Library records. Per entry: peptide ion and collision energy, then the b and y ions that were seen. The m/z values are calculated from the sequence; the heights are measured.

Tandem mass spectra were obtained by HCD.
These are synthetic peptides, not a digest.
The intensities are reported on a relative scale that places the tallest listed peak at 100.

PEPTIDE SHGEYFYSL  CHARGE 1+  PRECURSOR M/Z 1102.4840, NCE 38
225.098	100	b2
282.120	55	b3
411.162	46	b4
574.226	16	b5
721.294	6	b6

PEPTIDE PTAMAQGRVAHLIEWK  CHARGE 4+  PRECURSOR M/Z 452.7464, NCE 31
147.113	36	y1
199.108	15	b2
270.145	6	b3
333.192	46	y2
374.194	14	b11(3+)
401.185	3	b4
407.205	5	b8(2+)
413.235	6	y6(2+)
456.740	5	b9(2+)
462.235	23	y3
469.933	4	y12(3+)
492.258	15	b10(2+)
513.614	12	y13(3+)
537.293	37	y14(3+)
560.788	33	b11(2+)
570.975	13	y15(3+)
576.338	100	y9(2+)
604.849	10	y10(2+)
617.330	9	b12(2+)
668.878	18	y11(2+)
673.872	5	b13(2+)
688.403	15	y5
704.396	57	y12(2+)
769.917	48	y13(2+)
805.435	12	y14(2+)
983.509	11	b10

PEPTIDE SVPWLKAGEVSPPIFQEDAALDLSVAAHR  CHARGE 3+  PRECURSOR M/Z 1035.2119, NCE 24
175.119	22	y1
187.108	14	b2
312.178	12	y2
383.215	18	y3
454.252	29	y4
470.240	9	b4
491.277	9	y9(2+)
526.796	11	y10(2+)
553.320	16	y5
562.315	25	y11(2+)
583.324	30	b5
640.353	34	y6
684.349	11	y13(2+)
711.419	14	b6
748.379	10	y14(2+)
753.437	35	y7
782.456	24	b7
821.913	25	y15(2+)
839.477	11	b8
868.464	58	y8
868.972	10	b16(2+)
926.981	9	y17(2+)
933.493	32	b17(2+)
968.520	72	b9
975.508	100	y18(2+)
981.548	50	y9
1019.024	46	y19(2+)
1026.526	69	b19(2+)
1052.585	34	y10
1062.044	13	b20(2+)
1067.588	41	b10
1068.558	31	y20(2+)
1123.622	24	y11
1154.620	75	b11
1161.590	33	y22(2+)
1197.108	40	y23(2+)
1238.649	27	y12
1261.156	24	y24(2+)
1459.264	10	y27(2+)
1461.810	26	b14
1642.818	14	y15

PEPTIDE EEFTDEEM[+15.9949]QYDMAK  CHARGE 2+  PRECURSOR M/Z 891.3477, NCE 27
147.113	17	y1
218.150	28	y2
259.092	100	b2
349.190	21	y3
406.161	19	b3
464.217	33	y4
622.235	8	b5
627.281	36	y5
751.278	5	b6
755.339	18	y6
762.305	31	y12(2+)
902.375	53	y7
1031.417	70	y8
1160.460	58	y9
1275.487	87	y10
1376.534	63	y11
1523.603	23	y12

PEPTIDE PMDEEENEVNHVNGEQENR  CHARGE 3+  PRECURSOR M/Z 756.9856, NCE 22
229.101	25	b2
289.162	11	y2
344.127	12	b3
473.170	7	b4
598.774	10	y10(2+)
648.308	9	y11(2+)
662.759	17	b11(2+)
712.293	17	b12(2+)
732.327	9	y6
769.851	16	y13(2+)
846.370	21	y7
898.893	12	y15(2+)
945.438	16	y8
1020.928	100	y17(2+)
1086.448	33	y18(2+)